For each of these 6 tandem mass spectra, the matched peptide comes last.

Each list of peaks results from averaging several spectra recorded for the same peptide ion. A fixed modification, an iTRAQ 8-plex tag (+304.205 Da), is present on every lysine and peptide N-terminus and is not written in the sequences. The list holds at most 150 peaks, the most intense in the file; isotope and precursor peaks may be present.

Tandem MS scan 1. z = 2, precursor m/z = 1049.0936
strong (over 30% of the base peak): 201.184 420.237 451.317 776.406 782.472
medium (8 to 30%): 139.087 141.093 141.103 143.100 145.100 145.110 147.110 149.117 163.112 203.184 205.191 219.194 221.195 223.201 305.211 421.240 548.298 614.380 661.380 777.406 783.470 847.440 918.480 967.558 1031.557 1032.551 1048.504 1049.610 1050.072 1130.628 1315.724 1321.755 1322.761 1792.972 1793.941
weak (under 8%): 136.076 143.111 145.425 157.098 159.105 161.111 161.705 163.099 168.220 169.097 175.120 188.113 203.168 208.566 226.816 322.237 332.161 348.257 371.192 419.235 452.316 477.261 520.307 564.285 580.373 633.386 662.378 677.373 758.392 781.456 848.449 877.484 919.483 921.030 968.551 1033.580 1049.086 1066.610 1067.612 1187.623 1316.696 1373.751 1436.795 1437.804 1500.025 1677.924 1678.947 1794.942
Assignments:
451.317	y_1 +K
614.380	y_2 +Y
782.472	y_4 +PA
967.558	y_6 +GQ
1066.610	y_7 +V
1321.755	y_10 +AAI
1436.795	y_11 +N[+0.9840]
1677.924	y_14 +GAL
420.237	b_1 +N[+0.9840]
477.261	b_2 +G
548.298	b_3 +A
661.380	b_4 +L
776.406	b_5 +N[+0.9840]
847.440	b_6 +A
918.480	b_7 +A
1031.557	b_8 +I
1130.628	b_9 +V
1315.724	b_11 +GQ
758.392	b_5-H2O
520.307	a_3
633.386	a_4
1049.086	precursor++
141.103	int(PA-CO)
157.098	int(VG)
169.097	int(PA)
332.161	int(PAY)
371.192	int(ALN[+0.9840]A)
136.076	imm(Y)
305.211	whole tag
421.240	b_1 isotope
452.316	y_1 isotope
662.378	b_4 isotope
777.406	b_5 isotope
783.470	y_4 isotope
848.449	b_6 isotope
919.483	b_7 isotope
968.551	y_6 isotope
1032.551	b_8 isotope
1067.612	y_7 isotope
1322.761	y_10 isotope
1437.804	y_11 isotope
1678.947	y_14 isotope
Likeliest peptide: N[+0.9840]GALN[+0.9840]AAIVGQPAYK
Est. probability: 99%
Other possibilities: n/a
Chemical formula: C80[13C]14H153N23[15N]2O28

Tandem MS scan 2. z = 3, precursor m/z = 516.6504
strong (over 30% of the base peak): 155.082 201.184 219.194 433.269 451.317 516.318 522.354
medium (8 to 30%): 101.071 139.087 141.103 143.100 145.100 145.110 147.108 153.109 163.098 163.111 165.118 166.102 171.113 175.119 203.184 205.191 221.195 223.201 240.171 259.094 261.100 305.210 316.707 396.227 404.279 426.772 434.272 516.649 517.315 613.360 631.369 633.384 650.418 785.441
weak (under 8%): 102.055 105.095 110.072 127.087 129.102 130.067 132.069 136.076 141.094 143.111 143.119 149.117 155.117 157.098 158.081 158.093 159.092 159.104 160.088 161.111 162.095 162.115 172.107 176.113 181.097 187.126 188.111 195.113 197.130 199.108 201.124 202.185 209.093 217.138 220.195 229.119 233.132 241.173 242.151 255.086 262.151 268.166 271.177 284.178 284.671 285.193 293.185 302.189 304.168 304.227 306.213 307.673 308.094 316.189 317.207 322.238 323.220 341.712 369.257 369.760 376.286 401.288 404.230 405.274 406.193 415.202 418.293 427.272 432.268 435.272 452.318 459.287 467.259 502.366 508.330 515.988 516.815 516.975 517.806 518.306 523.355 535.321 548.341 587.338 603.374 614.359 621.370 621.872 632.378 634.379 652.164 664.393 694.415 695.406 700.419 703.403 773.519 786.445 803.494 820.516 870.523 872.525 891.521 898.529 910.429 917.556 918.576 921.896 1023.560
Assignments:
451.317	y_1 +K
522.354	y_2 +A
650.418	y_3 +Q
820.516	y_5 +GI
459.287	y_6++ +P
433.269	b_1 +Q
631.369	b_3 +PT
785.441	b_5 +PG
898.529	b_6 +I
633.384	y_3-NH3
803.494	y_5-NH3
613.360	b_3-H2O
405.274	a_1
603.374	a_3
870.523	a_6
516.649	precursor+++
268.166	int(PGI)
396.227	int(PGIQ)
467.259	int(PGIQA)
101.071	imm(Q)
305.210	whole tag
306.213	whole tag isotope
434.272	b_1 isotope
435.272	b_1 2nd isotope
452.318	y_1 isotope
516.975	precursor+++ isotope
523.355	y_2 isotope
614.359	b_3-H2O isotope
632.378	b_3 isotope
634.379	y_3-NH3 isotope
786.445	b_5 isotope
Likeliest peptide: QPTPGIQAK
Est. probability: 99%
Other possibilities: n/a
Chemical formula: C55[13C]14H118N18[15N]2O19

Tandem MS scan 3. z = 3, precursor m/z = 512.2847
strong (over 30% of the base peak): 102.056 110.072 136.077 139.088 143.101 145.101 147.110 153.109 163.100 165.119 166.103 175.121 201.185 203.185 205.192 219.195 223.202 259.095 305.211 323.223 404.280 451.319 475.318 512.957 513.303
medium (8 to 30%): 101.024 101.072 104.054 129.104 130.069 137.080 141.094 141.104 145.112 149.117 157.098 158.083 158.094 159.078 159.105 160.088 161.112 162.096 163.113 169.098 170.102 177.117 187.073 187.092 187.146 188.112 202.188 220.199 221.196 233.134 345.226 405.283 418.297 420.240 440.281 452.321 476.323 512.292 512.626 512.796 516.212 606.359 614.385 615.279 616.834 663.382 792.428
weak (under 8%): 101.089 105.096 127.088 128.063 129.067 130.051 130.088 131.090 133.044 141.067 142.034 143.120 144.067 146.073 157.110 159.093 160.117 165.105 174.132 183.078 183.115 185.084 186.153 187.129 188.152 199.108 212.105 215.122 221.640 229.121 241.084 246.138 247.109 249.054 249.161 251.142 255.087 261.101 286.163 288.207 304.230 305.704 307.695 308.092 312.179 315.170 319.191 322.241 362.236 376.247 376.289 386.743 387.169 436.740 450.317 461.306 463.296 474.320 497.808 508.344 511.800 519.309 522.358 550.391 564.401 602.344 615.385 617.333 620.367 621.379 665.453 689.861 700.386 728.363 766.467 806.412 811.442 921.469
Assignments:
451.319	y_1 +K
614.385	y_2 +Y
307.695	y_2++
436.740	y_4++ +EE
404.280	b_1 +V
475.318	b_2 +A
606.359	b_3 +M
663.382	b_4 +G
792.428	b_5 +E
921.469	b_6 +E
376.289	a_1
512.292	precursor+++
102.056	imm(E)
104.054	imm(M)
136.077	imm(Y)
305.211	whole tag
137.080	imm(Y) isotope
405.283	b_1 isotope
452.321	y_1 isotope
476.323	b_2 isotope
512.626	precursor+++ isotope
512.957	precursor+++ 2nd isotope
615.385	y_2 isotope
Likeliest peptide: VAMGEEYK
Est. probability: 99%
Other possibilities: n/a
Chemical formula: C54[13C]14H111N15[15N]2O20S

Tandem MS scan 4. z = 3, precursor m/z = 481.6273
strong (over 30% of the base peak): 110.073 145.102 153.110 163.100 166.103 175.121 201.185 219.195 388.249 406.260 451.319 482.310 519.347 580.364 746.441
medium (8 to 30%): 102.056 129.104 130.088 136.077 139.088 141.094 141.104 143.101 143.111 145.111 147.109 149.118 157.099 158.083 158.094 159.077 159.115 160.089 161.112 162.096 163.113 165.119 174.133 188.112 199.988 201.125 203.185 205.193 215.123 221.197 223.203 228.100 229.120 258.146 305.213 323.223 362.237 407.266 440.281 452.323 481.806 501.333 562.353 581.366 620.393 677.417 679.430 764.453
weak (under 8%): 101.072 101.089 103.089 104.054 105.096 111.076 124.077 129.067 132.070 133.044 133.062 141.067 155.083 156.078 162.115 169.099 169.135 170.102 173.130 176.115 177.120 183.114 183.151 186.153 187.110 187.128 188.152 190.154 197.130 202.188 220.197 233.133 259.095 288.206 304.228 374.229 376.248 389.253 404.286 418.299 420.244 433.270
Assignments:
451.319	y_1 +K
580.364	y_2 +E
679.430	y_3 +V
406.260	b_1 +T
519.347	b_2 +I
620.393	b_3 +T
677.417	b_4 +G
764.453	b_5 +S
562.353	y_2-H2O
501.333	b_2-H2O
746.441	b_5-H2O
102.056	imm(E)
305.213	whole tag
407.266	b_1 isotope
452.323	y_1 isotope
581.366	y_2 isotope
Likeliest peptide: TITGSVEK
Est. probability: 99%
Other possibilities: n/a
Chemical formula: C49[13C]14H111N15[15N]2O20

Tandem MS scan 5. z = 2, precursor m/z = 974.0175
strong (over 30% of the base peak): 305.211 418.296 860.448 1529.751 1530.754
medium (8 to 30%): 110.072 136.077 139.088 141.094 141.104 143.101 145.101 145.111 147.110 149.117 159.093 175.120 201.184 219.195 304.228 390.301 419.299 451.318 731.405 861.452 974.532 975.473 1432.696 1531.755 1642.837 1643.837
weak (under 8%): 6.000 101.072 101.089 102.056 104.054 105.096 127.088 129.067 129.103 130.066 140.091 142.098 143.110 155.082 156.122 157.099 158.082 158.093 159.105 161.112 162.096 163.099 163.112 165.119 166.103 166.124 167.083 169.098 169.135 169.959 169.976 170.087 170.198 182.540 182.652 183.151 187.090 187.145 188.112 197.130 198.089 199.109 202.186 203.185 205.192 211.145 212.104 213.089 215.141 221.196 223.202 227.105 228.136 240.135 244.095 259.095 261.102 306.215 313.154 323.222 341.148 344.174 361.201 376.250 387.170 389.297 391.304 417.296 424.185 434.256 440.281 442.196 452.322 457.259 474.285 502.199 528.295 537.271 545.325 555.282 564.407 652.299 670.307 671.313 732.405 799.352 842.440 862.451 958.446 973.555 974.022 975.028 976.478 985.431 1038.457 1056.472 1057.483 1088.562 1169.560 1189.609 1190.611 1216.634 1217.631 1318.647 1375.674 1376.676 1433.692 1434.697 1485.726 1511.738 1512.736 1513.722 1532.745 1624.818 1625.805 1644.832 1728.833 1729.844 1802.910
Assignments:
175.120	y_1 +R
361.201	y_2 +W
474.285	y_3 +L
545.325	y_4 +A
731.405	y_5 +W
860.448	y_6 +E
1088.562	y_8 +ID
1189.609	y_9 +T
1318.647	y_10 +E
1375.674	y_11 +G
1432.696	y_12 +G
1529.751	y_13 +P
418.296	b_1 +L
1216.634	b_9
158.093	y_1-NH3
344.174	y_2-NH3
457.259	y_3-NH3
528.295	y_4-NH3
842.440	y_6-H2O
958.446	y_7-NH3
1511.738	y_13-H2O
1512.736	y_13-NH3
390.301	a_1
974.022	precursor++
127.088	int(PG-CO)
155.082	int(PG)
187.145	int(TI-CO)
197.130	int(TI-H2O)
212.104	int(PGG)
215.141	int(TI)
244.095	int(GGE)
341.148	int(PGGE)
387.170	int(EWA)
442.196	int(PGGET)
502.199	int(DEWA)
555.282	int(PGGETI)
102.056	imm(E)
159.093	imm(W)
305.211	whole tag
306.215	whole tag isotope
391.304	a_1 isotope
419.299	b_1 isotope
732.405	y_5 isotope
861.452	y_6 isotope
862.451	y_6 2nd isotope
974.532	precursor++ isotope
975.028	precursor++ 2nd isotope
1190.611	y_9 isotope
1217.631	b_9 isotope
1376.676	y_11 isotope
1433.692	y_12 isotope
1434.697	y_12 2nd isotope
1513.722	y_13-NH3 isotope
1530.754	y_13 isotope
1531.755	y_13 2nd isotope
1532.745	y_13 3rd isotope
Likeliest peptide: LPGGETIDEWALWR
Est. probability: 99%
Other possibilities: n/a
Chemical formula: C83[13C]7H135N22[15N]O25

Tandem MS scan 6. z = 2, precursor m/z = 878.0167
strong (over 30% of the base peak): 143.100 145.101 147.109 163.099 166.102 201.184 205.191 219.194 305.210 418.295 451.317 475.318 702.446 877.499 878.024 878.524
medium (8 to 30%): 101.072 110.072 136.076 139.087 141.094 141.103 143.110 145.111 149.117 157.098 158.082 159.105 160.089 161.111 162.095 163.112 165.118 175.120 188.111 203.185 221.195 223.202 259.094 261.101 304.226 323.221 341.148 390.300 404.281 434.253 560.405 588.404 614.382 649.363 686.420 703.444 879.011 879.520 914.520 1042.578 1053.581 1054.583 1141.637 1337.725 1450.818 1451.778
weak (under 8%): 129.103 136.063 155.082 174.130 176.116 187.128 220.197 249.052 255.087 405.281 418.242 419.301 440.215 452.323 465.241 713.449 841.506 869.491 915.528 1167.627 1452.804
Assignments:
451.317	y_1 +K
614.382	y_2 +Y
713.449	y_3 +V
841.506	y_4 +Q
1053.581	y_6 +PD
1167.627	y_7 +N
1337.725	y_9 +GL
418.295	b_1 +L
475.318	b_2 +G
588.404	b_3 +L
702.446	b_4 +N
914.520	b_6 +PD
1042.578	b_7 +Q
1141.637	b_8 +V
390.300	a_1
560.405	a_3
869.491	precursor-NH3++
878.024	precursor++
341.148	int(PDQ)
440.215	int(LNPD)
101.072	imm(Q)
136.076	imm(Y)
305.210	whole tag
419.301	b_1 isotope
452.323	y_1 isotope
703.444	b_4 isotope
915.528	b_6 isotope
1054.583	y_6 isotope
Likeliest peptide: LGLNPDQVYK
Est. probability: 99%
Other possibilities: n/a
Chemical formula: C66[13C]14H131N19[15N]2O22

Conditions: The sample was taken from Escherichia coli. Dissociation method: HCD.